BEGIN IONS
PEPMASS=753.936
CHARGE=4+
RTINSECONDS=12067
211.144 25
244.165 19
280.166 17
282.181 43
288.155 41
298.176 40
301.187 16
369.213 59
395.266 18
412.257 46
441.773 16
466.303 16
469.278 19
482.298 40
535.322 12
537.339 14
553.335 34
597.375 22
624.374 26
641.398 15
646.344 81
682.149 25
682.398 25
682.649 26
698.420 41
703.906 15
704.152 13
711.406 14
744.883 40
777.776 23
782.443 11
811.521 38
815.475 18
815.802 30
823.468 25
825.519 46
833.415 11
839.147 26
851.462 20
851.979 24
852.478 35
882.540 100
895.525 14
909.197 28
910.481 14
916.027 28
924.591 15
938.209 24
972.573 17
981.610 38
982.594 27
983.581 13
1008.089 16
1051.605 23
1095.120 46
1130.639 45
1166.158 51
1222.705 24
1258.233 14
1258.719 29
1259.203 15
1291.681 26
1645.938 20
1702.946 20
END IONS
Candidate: TVSPLALAASSAIKPVTFNYVALTK[Carbamidomethyl]PAPK
Assignment confidence: 0.70
Alternatives: other 0.30
Annotation: {"211.144": "internal PL", "244.165": "y2", "282.181": "internal PLA", "288.155": "b3", "298.176": "y3-NH3", "369.213": "internal SPLA", "395.266": "internal PLAL", "412.257": "y4", "441.773": "y8++", "466.303": "internal PLALA", "482.298": "y9-H2O++", "537.339": "internal PLALAA", "597.375": "y5", "682.149": "y26++++", "682.398": "y26++++ isotope", "682.649": "y26++++ 2nd isotope", "698.420": "y6", "703.906": "y27++++", "704.152": "y27++++ isotope", "777.776": "y22+++", "815.475": "y23+++", "815.802": "y23+++ isotope", "839.147": "y24+++", "851.979": "y15++", "852.478": "y15++ isotope", "882.540": "y8", "909.197": "y26+++", "916.027": "y16++", "938.209": "y27+++", "972.573": "y17++", "981.610": "y9", "1008.089": "y18++", "1051.605": "y19++", "1095.120": "y20++", "1130.639": "y21++", "1166.158": "y22++", "1222.705": "y23++", "1258.233": "y24++", "1258.719": "y11", "1702.946": "y15"}

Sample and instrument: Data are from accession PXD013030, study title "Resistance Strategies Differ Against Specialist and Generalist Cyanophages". Sample conditions: organism: Synechococcus; treatment: cyanophage infection. Proteins were cut into peptides with trypsin. The fragmentation method was HCD, and the measurements were made on Q Exactive.